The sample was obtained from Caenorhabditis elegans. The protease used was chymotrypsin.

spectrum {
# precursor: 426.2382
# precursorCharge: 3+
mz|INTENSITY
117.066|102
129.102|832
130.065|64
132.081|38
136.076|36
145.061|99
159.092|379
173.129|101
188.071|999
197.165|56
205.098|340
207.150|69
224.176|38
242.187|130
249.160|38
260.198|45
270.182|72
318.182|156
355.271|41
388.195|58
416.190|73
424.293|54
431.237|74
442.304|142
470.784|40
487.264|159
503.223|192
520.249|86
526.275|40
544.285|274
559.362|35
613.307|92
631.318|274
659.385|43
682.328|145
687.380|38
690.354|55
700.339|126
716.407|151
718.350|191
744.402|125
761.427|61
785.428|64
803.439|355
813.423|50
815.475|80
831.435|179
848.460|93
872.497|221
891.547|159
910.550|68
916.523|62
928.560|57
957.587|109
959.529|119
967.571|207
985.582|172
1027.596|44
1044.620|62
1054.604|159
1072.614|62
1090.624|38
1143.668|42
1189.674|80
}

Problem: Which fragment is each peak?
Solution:
m/z 205.098: y1
m/z 318.182: y2
m/z 559.362: y4
m/z 1189.674: y10
m/z 145.061: b2
m/z 388.195: b4
m/z 503.223: b5
m/z 631.318: b6
m/z 718.350: b7
m/z 831.435: b8
m/z 959.529: b9
m/z 1072.614: b10
m/z 872.497: y7-NH3
m/z 613.307: b6-H2O
m/z 700.339: b7-H2O
m/z 813.423: b8-H2O
m/z 1054.604: b10-H2O
m/z 117.066: a2
m/z 690.354: a7
m/z 803.439: a8
m/z 1044.620: a10
m/z 355.271: internal IKL
m/z 416.190: internal GSRD
m/z 442.304: internal SIKL
m/z 487.264: internal SRDK
m/z 159.092: immonium W

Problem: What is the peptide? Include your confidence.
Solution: SGSRDKSIKLW (99%)